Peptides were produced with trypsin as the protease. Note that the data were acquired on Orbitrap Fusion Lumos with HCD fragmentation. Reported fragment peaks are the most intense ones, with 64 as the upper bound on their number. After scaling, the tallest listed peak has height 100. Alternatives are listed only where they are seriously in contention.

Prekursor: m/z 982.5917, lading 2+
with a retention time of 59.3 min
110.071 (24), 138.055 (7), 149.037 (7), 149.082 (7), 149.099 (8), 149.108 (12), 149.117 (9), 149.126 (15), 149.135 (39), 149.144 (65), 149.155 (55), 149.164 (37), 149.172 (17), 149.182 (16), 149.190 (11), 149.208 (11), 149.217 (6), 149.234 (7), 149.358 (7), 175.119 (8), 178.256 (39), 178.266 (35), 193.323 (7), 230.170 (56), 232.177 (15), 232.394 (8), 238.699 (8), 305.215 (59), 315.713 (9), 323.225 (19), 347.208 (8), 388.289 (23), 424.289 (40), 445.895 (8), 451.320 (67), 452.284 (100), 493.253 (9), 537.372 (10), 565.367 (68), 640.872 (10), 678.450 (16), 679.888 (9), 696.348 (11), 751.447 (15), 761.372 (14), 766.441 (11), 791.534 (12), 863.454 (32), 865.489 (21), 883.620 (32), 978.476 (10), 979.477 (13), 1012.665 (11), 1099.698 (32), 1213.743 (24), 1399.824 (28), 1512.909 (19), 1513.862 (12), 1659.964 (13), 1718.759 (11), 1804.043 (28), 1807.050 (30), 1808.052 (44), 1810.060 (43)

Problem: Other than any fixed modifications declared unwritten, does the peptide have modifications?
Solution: The answer is yes: a TMTpro tag on the N-terminus, a TMTpro tag on K7 and a TMTpro tag on K8.

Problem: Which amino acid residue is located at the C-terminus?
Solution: K, lysine.

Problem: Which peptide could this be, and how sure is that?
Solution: [+304.2071]-FIWNSEK[+304.2071]K[+304.2071] (confidence 99%)

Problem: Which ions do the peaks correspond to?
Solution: 451.320 (y(1)), 883.620 (y(2)), 1012.665 (y(3)), 1099.698 (y(4)), 1213.743 (y(5)), 1399.824 (y(6)), 1512.909 (y(7)), 452.284 (b(1)), 565.367 (b(2)), 751.447 (b(3)), 865.489 (b(4)), 1513.862 (b(7)), 424.289 (a(1)), 537.372 (a(2)), 305.215 (tag ion)

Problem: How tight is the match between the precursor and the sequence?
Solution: Expected m/z 982.5929; deviation -1.2 ppm.

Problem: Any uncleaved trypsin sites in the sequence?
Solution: No cut occurred after K7, so the count is 1.

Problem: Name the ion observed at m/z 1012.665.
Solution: You are looking at y(3) at m/z 1012.665, which corresponds to the last 3 residues (EKK), charge 1+.